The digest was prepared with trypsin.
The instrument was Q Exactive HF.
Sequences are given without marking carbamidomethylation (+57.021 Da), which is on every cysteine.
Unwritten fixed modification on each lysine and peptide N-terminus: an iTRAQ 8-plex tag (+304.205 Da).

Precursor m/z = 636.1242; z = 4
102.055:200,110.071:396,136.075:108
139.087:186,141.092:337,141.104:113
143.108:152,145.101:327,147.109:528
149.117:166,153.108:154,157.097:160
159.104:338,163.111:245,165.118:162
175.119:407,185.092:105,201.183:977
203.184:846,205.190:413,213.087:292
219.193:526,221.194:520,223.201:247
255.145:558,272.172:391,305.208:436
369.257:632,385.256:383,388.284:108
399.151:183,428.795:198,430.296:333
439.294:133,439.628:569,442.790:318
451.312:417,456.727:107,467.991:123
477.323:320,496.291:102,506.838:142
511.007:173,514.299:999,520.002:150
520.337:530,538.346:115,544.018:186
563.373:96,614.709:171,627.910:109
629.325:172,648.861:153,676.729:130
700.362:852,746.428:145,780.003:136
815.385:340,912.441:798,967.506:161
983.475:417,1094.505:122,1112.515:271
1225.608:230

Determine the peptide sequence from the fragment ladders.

With m/z 636.1242 and charge 4+, the precursor has a neutral mass of 2540.468 Da.

The y ions, taken from the C-terminus, build up from water plus a proton (19.018):
y1 175.119: +156.101 = R
y2 272.172: +97.053 = P
y3 385.256: +113.084 = L/I
y4 514.299: +129.043 = E
y5 629.325: +115.026 = D
y6 700.362: +71.037 = A
y7 815.385: +115.023 = D
y8 912.441: +97.056 = P
y9 983.475: +71.034 = A
y10 1112.515: +129.040 = E
y11 1225.608: +113.093 = L/I
MH+ - last y ion: 1315.87 = residues left unassigned

Sequence with mass gaps: <gap 1315.87>LEAPDADELPR. Read L as L or I.

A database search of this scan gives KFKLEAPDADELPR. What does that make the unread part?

Gap 1315.87 -> [iTRAQ8plex]-K[iTRAQ8plex]FK[iTRAQ8plex] (1315.874)
The whole peptide comes to 2540.473 Da, against 2540.468 measured.

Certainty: secure
Peak identities:
mz,ion
175.12,y1 +R
272.17,y2 +P
385.26,y3 +L
514.30,y4 +E
629.33,y5 +D
700.36,y6 +A
815.39,y7 +D
912.44,y8 +P
456.73,y8²⁺
983.48,y9 +A
1112.52,y10 +E
1225.61,y11 +L
369.26,b1²⁺ +K
442.79,b2²⁺ +F
439.63,b3³⁺ +K
477.32,b4³⁺ +L
780.00,b5²⁺ +E
520.34,b5³⁺
544.02,b6³⁺ +A
614.71,b8³⁺ +PD
676.73,b10³⁺ +AD
255.15,y2-NH3
496.29,y4-H2O
1094.51,y10-H2O
185.09,internal PD-CO
213.09,internal PD
399.15,internal PDAD
102.06,E immonium
305.21,cleaved tag